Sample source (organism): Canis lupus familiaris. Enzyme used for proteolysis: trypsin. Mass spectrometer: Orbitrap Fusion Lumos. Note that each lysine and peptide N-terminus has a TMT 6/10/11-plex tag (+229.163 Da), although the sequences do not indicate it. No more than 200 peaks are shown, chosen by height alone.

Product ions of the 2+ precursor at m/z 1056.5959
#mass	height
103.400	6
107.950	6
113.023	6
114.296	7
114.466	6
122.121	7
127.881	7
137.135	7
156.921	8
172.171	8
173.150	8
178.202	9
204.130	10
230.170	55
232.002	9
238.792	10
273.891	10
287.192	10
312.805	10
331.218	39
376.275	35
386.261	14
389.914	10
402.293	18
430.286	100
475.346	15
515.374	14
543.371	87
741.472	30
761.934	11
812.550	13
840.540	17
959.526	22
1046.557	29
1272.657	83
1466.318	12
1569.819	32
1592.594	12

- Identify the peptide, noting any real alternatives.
  TVLPTVPESPEEEVK
Reliability: 0.99
Other candidates: none

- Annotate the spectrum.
  376.275: y1 | 475.346: y2 | 959.526: y6 | 1046.557: y7 | 1272.657: y9 | 1569.819: y12 | 331.218: b1 | 430.286: b2 | 543.371: b3 | 741.472: b5 | 840.540: b6 | 402.293: a2 | 515.374: a3 | 812.550: a6 | 230.170: tag ion

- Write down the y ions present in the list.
  y1, y2, y6, y7, y9 and y12.